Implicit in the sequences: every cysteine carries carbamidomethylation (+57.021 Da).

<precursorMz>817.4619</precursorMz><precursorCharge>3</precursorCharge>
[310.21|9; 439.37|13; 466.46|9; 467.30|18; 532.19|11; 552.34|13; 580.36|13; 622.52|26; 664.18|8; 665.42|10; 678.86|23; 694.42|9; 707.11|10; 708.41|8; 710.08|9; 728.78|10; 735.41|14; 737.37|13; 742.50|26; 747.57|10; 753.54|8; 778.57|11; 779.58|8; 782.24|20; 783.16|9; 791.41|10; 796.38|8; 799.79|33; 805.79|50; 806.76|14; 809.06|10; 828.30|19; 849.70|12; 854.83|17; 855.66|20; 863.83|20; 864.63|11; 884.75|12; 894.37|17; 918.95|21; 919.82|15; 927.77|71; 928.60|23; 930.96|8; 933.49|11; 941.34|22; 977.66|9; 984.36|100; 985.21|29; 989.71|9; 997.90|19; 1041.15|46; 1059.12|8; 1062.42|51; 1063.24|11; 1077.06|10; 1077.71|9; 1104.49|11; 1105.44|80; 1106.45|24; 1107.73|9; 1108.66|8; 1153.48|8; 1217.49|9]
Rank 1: QLEILQQQLLHEQALLLEYK (99%)
Cleavages seen: 15 of 19
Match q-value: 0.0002
Taxon: Mus musculus
Neutral mass: 2449.364 Da
Order not shown by the fragments: Q1-L2, E3-I4, H11-E12, Y19-K20
Ion assignments: y2 at 310.21, y3 at 439.37, b4-NH3 at 467.30, y4 at 552.34, b5-NH3 at 580.36, y10^2 at 622.52, y5 at 665.42, y11^2 at 678.86, b6-NH3 at 708.41, y12^2 at 735.41, b12^2 or y18^3 at 737.37, y6 at 778.57, y13^2 at 799.79, y7 at 849.70, y14^2 at 863.83, y15^2 at 927.77, y8 at 977.66, y16^2 at 984.36, y18^2 at 1105.44, y19-NH3^2 at 1153.48

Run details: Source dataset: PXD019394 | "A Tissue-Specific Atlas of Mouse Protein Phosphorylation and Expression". The sample originates from Mus musculus. The protein sample was treated with trypsin for digestion. MS/MS on LTQ Orbitrap, fragmentation by CID. The fragment scans are low resolution (about ±0.5 m/z).